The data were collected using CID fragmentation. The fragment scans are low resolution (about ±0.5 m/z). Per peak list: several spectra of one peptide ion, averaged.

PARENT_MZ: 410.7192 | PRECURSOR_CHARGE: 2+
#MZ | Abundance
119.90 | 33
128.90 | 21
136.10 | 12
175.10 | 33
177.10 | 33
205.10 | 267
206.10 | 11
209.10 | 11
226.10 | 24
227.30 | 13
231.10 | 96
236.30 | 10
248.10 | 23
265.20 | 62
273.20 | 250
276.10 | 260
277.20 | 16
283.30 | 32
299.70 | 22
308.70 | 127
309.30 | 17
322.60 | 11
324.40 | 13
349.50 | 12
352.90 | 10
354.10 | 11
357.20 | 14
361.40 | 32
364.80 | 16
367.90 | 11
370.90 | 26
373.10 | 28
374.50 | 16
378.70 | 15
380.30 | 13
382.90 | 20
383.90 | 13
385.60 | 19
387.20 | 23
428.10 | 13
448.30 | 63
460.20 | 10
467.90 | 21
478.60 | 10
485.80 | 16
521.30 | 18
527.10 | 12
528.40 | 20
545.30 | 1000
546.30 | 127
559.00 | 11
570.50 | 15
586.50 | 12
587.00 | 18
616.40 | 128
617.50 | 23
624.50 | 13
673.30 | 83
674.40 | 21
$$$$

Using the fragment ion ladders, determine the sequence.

For the precursor at m/z 410.7192 in charge state 2+, the neutral mass is 819.424 Da.

y series, read from the C-terminus, starting from water plus a proton (19.018):
y1 175.10: +156.08 = R
y(n) 361.40: +186.30 = possibly W, or A + D, or E + G, or S + V
y(n) 448.30: +86.90 = S
y(n) 545.30: +97.00 = P
y(n) 616.40: +71.10 = A
y(n) 673.30: +56.90 = G
Intact peptide (MH+) less the final y ion: 147.13 = F

Starting from a proton (1.007), the b series reads from the N-terminus:
b2 205.10: +204.09 = possibly C + T, or F + G, or G + M(+15.99)
b3 276.10: +71.00 = A
b4 373.10: +97.00 = P

What the steps support is FGAPS[gap 186.30]R; they leave the rest open.

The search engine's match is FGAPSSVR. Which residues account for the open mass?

SV accounts for the 186.30 gap (calc. 186.100).
Whole peptide: calculated 819.424 Da, measured 819.424.

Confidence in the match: confident
Fragment ions: y1 175.10, a2 177.10, b2 205.10, a3 248.10, y5^2 273.20, b3 276.10, y6^2 308.70, y3 361.40, b4 373.10, y4 448.30, y5-NH3 528.40, y5 545.30, y5+i 546.30, y6 616.40, y6+i 617.50, y7 673.30, y7+i 674.40